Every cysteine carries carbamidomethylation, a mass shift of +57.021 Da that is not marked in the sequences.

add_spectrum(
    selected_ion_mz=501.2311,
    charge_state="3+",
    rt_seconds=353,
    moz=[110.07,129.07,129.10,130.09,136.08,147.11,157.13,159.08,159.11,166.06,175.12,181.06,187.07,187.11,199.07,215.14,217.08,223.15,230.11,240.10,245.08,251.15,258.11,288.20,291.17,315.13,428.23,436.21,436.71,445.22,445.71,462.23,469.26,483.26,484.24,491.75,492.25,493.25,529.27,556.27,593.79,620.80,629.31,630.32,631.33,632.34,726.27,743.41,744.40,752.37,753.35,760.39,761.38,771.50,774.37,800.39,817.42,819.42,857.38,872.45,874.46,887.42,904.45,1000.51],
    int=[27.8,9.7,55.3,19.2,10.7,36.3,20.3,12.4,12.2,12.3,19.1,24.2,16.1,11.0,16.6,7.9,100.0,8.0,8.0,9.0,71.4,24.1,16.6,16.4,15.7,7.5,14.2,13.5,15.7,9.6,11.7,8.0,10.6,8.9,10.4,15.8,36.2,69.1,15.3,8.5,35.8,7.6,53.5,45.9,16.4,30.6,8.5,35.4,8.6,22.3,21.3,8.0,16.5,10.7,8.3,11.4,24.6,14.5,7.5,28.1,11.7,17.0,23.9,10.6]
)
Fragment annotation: y1 +K (147.11) | y3 +GS (291.17) | y4 +H (428.23) | y5 +T (529.27) | y6 +T (630.32) | y7 +L (743.41) | y8 +E (872.45) | y9 +Q (1000.51) | y11 2+ +GE (593.79) | y12 2+ +A (629.31) | b2 +DE (245.08) | y1-H2O (129.10) | y1-NH3 (130.09) | y9-H2O 2+ (491.75) | y9-NH3 2+ (492.25) | y10-H2O 2+ (556.27) | a2 (217.08) | internal AG (129.07) | internal GE-CO (159.08) | internal GE (187.07) | internal LT (215.14) | internal EQ-CO (230.11) | internal EQ-H2O (240.10) | internal EQ (258.11) | internal GEQ (315.13) | H immonium (110.07)
Shortlist:
1. DEAGEQELTTHGSK (0.99)
PTMs: none
Elemental formula: C60H96N18O27
Mass error: +1.5 ppm
Bonds covered: 10 of 13
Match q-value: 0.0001
Organism: Scophthalmus maximus
Order taken from the database: D1-E2, G4-E5, G12-S13

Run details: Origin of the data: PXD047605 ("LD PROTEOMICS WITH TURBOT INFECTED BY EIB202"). The sample material stems from Scophthalmus maximus. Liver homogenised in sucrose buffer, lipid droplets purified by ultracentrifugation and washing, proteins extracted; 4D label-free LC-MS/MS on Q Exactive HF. Recorded for this sample: material: liver lipid droplets; time: 48 hours post-injection; treatment: PBS injection (control). Cleaved with trypsin. Acquired on Q Exactive HF with HCD.